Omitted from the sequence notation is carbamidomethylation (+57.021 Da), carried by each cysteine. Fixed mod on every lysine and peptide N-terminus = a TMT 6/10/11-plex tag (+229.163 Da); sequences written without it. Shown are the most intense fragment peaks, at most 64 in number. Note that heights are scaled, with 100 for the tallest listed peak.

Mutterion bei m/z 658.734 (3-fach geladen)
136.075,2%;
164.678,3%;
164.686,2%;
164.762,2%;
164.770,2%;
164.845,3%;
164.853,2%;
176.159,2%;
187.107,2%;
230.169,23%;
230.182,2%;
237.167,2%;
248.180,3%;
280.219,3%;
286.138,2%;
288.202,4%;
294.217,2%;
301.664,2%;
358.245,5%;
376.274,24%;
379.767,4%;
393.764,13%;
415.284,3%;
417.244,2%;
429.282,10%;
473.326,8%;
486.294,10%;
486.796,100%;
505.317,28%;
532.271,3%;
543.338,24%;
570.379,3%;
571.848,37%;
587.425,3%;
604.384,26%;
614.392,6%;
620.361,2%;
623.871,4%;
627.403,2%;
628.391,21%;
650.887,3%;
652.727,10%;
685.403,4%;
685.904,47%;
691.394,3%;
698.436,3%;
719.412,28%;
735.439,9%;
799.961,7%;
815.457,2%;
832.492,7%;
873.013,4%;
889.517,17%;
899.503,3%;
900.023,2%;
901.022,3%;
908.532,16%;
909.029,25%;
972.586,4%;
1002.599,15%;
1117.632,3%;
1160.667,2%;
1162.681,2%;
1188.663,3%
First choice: KQAADLGLDVEK
Match probability: 99%
Other candidates: n/a
Molecular formula: C79[13C]12H155N18[15N]3O26; Matched intensity: 75%; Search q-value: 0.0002; Residues the ladder does not order: none
Peak labels: whole tag at 230.17, internal-DLG at 286.14, b1^2 at 294.22, b2^2 at 358.25, y1 at 376.27, b3^2 at 393.76, b4^2 at 429.28, b5^2 at 486.80, y2 at 505.32, b6^2 at 543.34, b7^2 at 571.85, b1 at 587.43, y3 at 604.38, b8^2 at 628.39, precursor-H2O^3 at 652.73, b9^2 at 685.90, y4 at 719.41, b10^2 at 735.44, b11^2 at 799.96, y5 at 832.49, y6 at 889.52, b5 at 972.59, y7 at 1002.60, y8 at 1117.63, y9 at 1188.66
Probably co-isolated: GGIIVDDELR, charge 2, m/z 658.38; its peaks: y2 at 288.20, y3 at 417.24, y4 at 532.27, b4 at 570.38, b7 at 899.50

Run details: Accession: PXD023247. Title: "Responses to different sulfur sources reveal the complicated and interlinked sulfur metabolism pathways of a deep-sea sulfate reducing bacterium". Sample source (organism): Oceanidesulfovibrio marinus. Sample conditions: run type: fraction series; strain: CS1; material: cells. Proteins were digested with trypsin. Instrument = Q Exactive Plus; fragmentation = HCD.